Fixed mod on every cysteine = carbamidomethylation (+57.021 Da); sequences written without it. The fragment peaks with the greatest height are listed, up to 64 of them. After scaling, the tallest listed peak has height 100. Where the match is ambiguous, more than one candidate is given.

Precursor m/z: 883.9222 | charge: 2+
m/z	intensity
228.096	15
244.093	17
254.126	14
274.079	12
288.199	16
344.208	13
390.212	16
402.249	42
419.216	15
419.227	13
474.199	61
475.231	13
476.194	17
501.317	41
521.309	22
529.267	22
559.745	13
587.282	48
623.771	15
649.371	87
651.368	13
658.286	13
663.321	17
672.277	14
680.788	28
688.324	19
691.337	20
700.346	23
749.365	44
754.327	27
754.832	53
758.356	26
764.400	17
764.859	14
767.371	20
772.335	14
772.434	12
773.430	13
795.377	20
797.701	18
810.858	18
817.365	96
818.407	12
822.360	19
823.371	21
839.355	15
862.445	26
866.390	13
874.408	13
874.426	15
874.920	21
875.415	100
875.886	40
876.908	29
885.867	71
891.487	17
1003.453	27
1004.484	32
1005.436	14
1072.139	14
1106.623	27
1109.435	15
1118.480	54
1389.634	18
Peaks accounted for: 521.309 -> y4, 649.371 -> y5 +Q, 764.400 -> y6 +D, 474.199 -> b4, 587.282 -> b5 +I, 817.365 -> b7 +SE[Methyl], 1003.453 -> b8 +W, 1118.480 -> b9 +D, 559.745 -> b9²⁺, 623.771 -> b10²⁺ +Q, 680.788 -> b11²⁺ +N, 754.327 -> b12²⁺ +F, 810.858 -> b13²⁺ +I, 672.277 -> b11-NH3²⁺, 874.920 -> parent-H2O²⁺, 875.415 -> parent-NH3²⁺
Peptide call: RSDDISE[Methyl]WDQNFIK, probability 80%

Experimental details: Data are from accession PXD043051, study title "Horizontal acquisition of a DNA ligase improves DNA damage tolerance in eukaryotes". This one is from Adineta vaga. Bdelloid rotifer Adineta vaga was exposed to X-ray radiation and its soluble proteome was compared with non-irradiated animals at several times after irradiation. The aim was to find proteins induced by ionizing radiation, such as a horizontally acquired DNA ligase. Experimental condition: material: whole animal soluble protein extract. Enzymatic digestion was performed using trypsin. Note that the instrument was timsTOF Pro.